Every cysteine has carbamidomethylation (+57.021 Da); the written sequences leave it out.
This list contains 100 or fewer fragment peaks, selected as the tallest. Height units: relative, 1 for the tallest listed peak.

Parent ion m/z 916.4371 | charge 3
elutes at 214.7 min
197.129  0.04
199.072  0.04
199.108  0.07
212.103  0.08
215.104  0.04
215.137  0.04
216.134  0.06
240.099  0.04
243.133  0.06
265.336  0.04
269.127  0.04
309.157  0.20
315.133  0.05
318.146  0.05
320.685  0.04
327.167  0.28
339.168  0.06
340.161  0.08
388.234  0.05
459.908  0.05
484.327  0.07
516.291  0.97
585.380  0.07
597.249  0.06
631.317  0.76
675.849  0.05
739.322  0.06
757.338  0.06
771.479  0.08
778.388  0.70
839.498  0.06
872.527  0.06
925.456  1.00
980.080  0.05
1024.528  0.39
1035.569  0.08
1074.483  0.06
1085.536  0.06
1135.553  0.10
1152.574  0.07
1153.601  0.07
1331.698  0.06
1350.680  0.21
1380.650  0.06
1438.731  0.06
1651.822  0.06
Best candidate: AASGPNQMSFTFASPTQVFFN(+0.98)GANVR
Confidence: 90%
Precursor mass error: +3.1 ppm; Matched intensity: 77%; Taxon: Homo sapiens; Neutral mass: 2746.289 Da; Order not shown by the fragments: A1-M8, S9-S14, P15-T16, G22-A23, N24-R26
Peak annotations: {"internal PT": 199.108, "b3-H2O": 212.103, "b4-H2O": 269.127, "internal PTQ-H2O": 309.157, "internal PTQ": 327.167, "internal PNQ": 340.161, "y3": 388.234, "y5": 516.291, "y6": 631.317, "y12(2+)": 675.849, "b8-H2O": 739.322, "b8": 757.338, "y7": 778.388, "y8": 925.456, "y9": 1024.528, "b11-H2O": 1074.483, "y10-NH3": 1135.553, "y10": 1152.574, "y12": 1350.680}

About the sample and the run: Species: Homo sapiens. Sample conditions: material: colon mucosa biopsy (sigmoid); clinical group: healthy control; method: nanoLC C18, Q Exactive Plus, positive DDA, label-free. Note that fragmentation was by HCD.